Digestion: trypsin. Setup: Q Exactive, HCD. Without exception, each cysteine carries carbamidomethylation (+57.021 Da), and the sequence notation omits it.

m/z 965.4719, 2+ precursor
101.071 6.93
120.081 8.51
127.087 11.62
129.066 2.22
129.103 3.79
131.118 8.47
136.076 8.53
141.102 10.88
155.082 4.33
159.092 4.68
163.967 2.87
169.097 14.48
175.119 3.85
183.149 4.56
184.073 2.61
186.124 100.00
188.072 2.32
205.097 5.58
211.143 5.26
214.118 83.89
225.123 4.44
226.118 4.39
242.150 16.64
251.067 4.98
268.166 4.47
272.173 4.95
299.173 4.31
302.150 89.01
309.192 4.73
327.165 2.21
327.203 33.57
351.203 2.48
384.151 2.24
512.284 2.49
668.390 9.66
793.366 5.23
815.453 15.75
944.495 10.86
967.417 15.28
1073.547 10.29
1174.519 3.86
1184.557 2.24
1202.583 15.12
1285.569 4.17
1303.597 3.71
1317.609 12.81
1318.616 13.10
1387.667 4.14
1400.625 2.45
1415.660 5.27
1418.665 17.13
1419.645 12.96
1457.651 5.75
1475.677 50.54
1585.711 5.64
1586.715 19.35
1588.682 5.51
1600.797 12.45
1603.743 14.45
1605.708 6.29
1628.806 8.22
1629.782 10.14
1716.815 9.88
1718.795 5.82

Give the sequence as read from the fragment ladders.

The 2+ precursor ion, m/z 965.4719, has neutral mass 1928.929 Da.

y ions read from the C-terminal end; the starting point is water plus a proton (19.018):
y1 205.097: +186.079 = W
y2 302.150: +97.053 = P
y? 668.390: +366.240 = a stretch of undetermined residues
y? 815.453: +147.063 = F
y? 944.495: +129.042 = E
y? 1073.547: +129.052 = E
y? 1202.583: +129.036 = E
y? 1317.609: +115.026 = D
y? 1475.677: +158.068 = possibly A + S, or G + T (order not shown)
y? 1603.743: +128.066 = Q
y? 1716.815: +113.072 = L/I
Subtracting the last y ion from MH+: 213.12 = possibly G + R, or N + V (order not shown)

We read the b series from the N-terminus, starting from a proton (1.007):
b2 214.118: +213.111 = possibly G + R, or N + V (order not shown)
b3 327.203: +113.085 = L/I
b5 512.284: +185.081 = possibly A + N, or G + Q (order not shown)
b? 1418.665: +906.381 = a stretch of undetermined residues
b? 1628.806: +210.141 = possibly L/I + P (order not shown)
From the final b ion to the whole peptide (MH+ minus water): 283.12 = possibly P + W (order not shown)

Across the two ladders, b 512.284 to the complement of y 1475.677: 57.02 = G
Across the two ladders, b 512.284 to the complement of y 1317.609: 101.05 = T
Across the two ladders, b 1418.665 to the complement of y 668.390: 156.11 = R

Sequence with mass gaps: [gap 213.111]LQGTDEEEFR[gap 210.141]PW. L stands for leucine or isoleucine, which have the same mass.

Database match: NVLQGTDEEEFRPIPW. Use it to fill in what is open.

The gap of 213.111 is NV, calculated 213.111.
The gap of 210.141 is PI, calculated 210.137.
Total: 1928.927 Da calculated, 1928.929 Da from the precursor.

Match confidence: high
Peak annotations: 205.097: y1 | 302.150: y2 | 668.390: y5 | 815.453: y6 | 944.495: y7 | 1073.547: y8 | 1202.583: y9 | 1317.609: y10 | 1475.677: y12 | 1603.743: y13 | 1716.815: y14 | 214.118: b2 | 327.203: b3 | 512.284: b5 | 1418.665: b12 | 1628.806: b14 | 1184.557: y9-H2O | 1457.651: y12-H2O | 1585.711: y13-H2O | 1586.715: y13-NH3 | 793.366: y13-H2O++ | 309.192: b3-H2O | 1400.625: b12-H2O | 186.124: a2 | 1600.797: a14 | 183.149: int PI-CO | 211.143: int PI | 242.150: int LQ | 299.173: int LQG | 101.071: Imm-Q | 120.081: Imm-F | 159.092: Imm-W | 1318.616: y10 isotope